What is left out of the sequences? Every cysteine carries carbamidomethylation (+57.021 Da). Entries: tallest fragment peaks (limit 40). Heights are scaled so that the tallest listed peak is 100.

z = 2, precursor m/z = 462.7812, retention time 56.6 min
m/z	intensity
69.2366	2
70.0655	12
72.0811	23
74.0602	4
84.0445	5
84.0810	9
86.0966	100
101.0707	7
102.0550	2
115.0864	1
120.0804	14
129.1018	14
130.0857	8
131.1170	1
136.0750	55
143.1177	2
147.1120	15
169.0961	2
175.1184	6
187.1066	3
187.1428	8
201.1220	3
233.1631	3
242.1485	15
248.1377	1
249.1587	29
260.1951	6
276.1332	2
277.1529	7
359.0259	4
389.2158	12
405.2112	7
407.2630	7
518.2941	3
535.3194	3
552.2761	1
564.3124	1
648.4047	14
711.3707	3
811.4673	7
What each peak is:
- 147.1120: y1 +K
- 260.1951: y2 +L
- 407.2630: y3 +F
- 535.3194: y4 +Q
- 648.4047: y5 +L
- 811.4673: y6 +Y
- 277.1529: b2 +LY
- 518.2941: b4 +LQ
- 129.1018: y1-H2O
- 130.0857: y1-NH3
- 249.1587: a2
- 242.1485: internal LQ
- 248.1377: internal QF-CO
- 276.1332: internal QF
- 389.2158: internal LQF
- 405.2112: internal YLQ
- 552.2761: internal YLQF
- 84.0445: Q-NH3 immonium
- 84.0810: K-NH3 immonium
- 86.0966: L/I immonium
- 101.0707: Q immonium
- 120.0804: F immonium
- 136.0750: Y immonium
Likeliest peptide: LYLQFLK
Estimated confidence: 99%
Elemental formula: C47H73N9O10
Calculated monoisotopic mass: 923.5480 Da
Mass error: -0.2 ppm
Intensity explained: 81%
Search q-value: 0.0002
Source protein: COG4 transport protein middle alpha-helical bundle domain-containing protein (PHATRDRAFT_46005, B7FZH3)
Location: 249-255
Protein's organism: Phaeodactylum tricornutum
Stretches of unproven order: none

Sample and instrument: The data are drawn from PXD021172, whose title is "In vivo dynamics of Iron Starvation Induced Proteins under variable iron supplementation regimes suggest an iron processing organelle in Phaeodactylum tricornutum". The analysed material came from Phaeodactylum tricornutum. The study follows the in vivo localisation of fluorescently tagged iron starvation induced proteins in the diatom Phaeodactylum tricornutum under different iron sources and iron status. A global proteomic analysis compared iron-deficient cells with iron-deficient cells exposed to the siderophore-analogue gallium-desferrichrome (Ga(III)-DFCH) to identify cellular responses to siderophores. Experimental condition: material: cells. The peptides result from digestion with trypsin. Data were collected on Q Exactive Plus.